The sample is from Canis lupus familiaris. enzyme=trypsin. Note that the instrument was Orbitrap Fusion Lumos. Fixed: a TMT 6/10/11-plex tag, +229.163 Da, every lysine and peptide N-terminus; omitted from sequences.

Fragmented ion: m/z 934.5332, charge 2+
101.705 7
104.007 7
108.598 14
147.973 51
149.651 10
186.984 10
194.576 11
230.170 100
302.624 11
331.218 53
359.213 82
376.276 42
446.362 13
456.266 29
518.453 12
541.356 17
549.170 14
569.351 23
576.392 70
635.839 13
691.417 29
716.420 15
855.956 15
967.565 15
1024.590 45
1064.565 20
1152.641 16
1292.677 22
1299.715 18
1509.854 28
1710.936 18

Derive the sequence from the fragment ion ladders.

With a charge of 2+, the precursor at m/z 934.5332 amounts to 1867.052 Da as a neutral molecule.

Series: y; read from: C-terminus; start: water plus a proton (19.018):
y1 376.276: +357.258 = K(+229.16)
y3 576.392: +200.116 = perhaps L/I + S, or T + V (order unknown)
y4 691.417: +115.025 = D
y6 967.565: +276.148 = perhaps L/I + Y (order unknown)
y7 1024.590: +57.025 = G
y8 1152.641: +128.051 = Q
y9 1299.715: +147.074 = F
y11 1509.854: +210.139 = perhaps L/I + P (order unknown)
Last y ion to whole peptide (MH+): 358.21 = E with the terminal +229.16

b series read N-terminus first; origin at a proton (1.007):
b1 359.213: +358.206 = E with the terminal +229.16
b2 456.266: +97.053 = P
b3 569.351: +113.085 = L/I
b4 716.420: +147.069 = F
b 1064.565: +348.145 = unidentified residues
b 1292.677: +228.112 = perhaps D + L/I, or E + V, or M + P (order unknown)
Last b -> MH+ - H2O (whole peptide): 557.37 = unidentified residues

Across the two ladders, b 1064.565 to the complement of y 967.565: 163.06 = Y
Across the two ladders, b 1064.565 to the complement of y 691.417: 113.08 = L/I

From these steps alone: EPLFQGYLD(200.116 Da)K. Each L may be isoleucine.

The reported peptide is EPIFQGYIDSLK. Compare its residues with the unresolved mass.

SL weighs 200.116, for the gap of 200.116.
Calculated mass 1867.050 Da; observed 1867.052 Da.

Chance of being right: 0.99
Labelled peaks: {"230.170": "cleaved tag", "331.218": "a1", "359.213": "b1", "376.276": "y1", "456.266": "b2", "541.356": "a3", "569.351": "b3", "576.392": "y3", "691.417": "y4", "716.420": "b4", "967.565": "y6", "1024.590": "y7", "1064.565": "b7", "1152.641": "y8", "1292.677": "b9", "1299.715": "y9", "1509.854": "y11"}